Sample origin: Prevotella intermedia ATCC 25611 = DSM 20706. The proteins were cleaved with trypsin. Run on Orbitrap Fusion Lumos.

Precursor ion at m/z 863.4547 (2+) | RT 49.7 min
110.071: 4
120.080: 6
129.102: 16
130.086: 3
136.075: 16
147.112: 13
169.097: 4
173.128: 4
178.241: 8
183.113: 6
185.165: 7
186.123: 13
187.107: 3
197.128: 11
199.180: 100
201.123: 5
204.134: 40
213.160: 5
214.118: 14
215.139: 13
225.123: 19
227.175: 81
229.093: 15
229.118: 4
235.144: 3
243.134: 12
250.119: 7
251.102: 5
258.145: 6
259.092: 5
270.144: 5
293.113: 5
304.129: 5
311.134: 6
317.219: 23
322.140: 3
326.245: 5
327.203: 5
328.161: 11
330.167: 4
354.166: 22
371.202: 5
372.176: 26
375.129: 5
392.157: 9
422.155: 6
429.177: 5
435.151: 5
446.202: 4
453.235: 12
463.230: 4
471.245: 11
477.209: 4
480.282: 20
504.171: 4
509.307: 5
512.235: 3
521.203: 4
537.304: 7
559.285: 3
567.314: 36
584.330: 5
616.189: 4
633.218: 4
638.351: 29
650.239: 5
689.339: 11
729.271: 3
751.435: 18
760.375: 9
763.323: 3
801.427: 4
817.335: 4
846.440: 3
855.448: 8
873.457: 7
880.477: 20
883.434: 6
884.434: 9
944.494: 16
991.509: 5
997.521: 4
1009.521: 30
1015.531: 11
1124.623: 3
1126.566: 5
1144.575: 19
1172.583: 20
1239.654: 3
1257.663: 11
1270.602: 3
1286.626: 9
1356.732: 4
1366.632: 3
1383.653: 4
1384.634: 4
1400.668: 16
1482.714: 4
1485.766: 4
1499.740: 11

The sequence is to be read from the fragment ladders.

The uncharged mass of the precursor at m/z 863.4547 (2+) is 1724.895 Da.

Here is the y series, read from the C-terminus and starting from water plus a proton (19.018):
y1 147.112: +128.094 = K
y2 204.134: +57.022 = G
y3 317.219: +113.085 = L/I
y4 480.282: +163.063 = Y
y5 567.314: +87.032 = S
y6 638.351: +71.037 = A
y7 751.435: +113.084 = L/I
y8 880.477: +129.042 = E
y9 1009.521: +129.044 = E
y10 1172.583: +163.062 = Y
y11 1286.626: +114.043 = N
y12 1400.668: +114.042 = N
y13 1499.740: +99.072 = V
MH+ minus the last y ion: 226.16 = possibly L/I + L/I

b ions: N-terminus first, starting mass one proton (1.007):
b2 227.175: +226.168 = possibly L/I + L/I
b3 326.245: +99.070 = V
b? 846.440: +520.195 = a gap, not read here

Result: (226.168 Da)VNNYEELASYLGK, incomplete where a mass is shown. Each L may be isoleucine.

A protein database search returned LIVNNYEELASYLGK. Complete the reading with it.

The gap of 226.168 is LI, calculated 226.168.
The peptide's calculated mass is 1724.899 Da.

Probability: 99%
Ions assigned:
a2: 199.180
b2: 227.175
y2: 204.134
y5: 567.314
y9: 1009.521
y6: 638.351
int. EEL: 372.176
y3: 317.219
int. EEL-H2O: 354.166
y4: 480.282
y10: 1172.583
y8: 880.477
int. EL-H2O: 225.123
y7: 751.435
y1-H2O: 129.102
immonium Y: 136.075
y12: 1400.668
int. NN: 229.093
int. VN: 214.118
y1: 147.112
y2-H2O: 186.123
int. EL-CO: 215.139
int. EL: 243.134
y13: 1499.740
int. VNN: 328.161
int. NNY: 392.157
y11: 1286.626
int. IV-CO: 185.165
b5-NH3: 537.304
int. YEE: 422.155
b3: 326.245
int. SY: 251.102
int. EE: 259.092
y9-H2O: 991.509
int. IVN: 327.203
int. YE: 293.113
int. IV: 213.160
int. ASY-H2O: 304.129
y12-NH3: 1383.653
int. NNYE: 521.203
y13-NH3: 1482.714
y1-NH3: 130.086
y2-NH3: 187.107
int. ASY: 322.140
b7: 846.440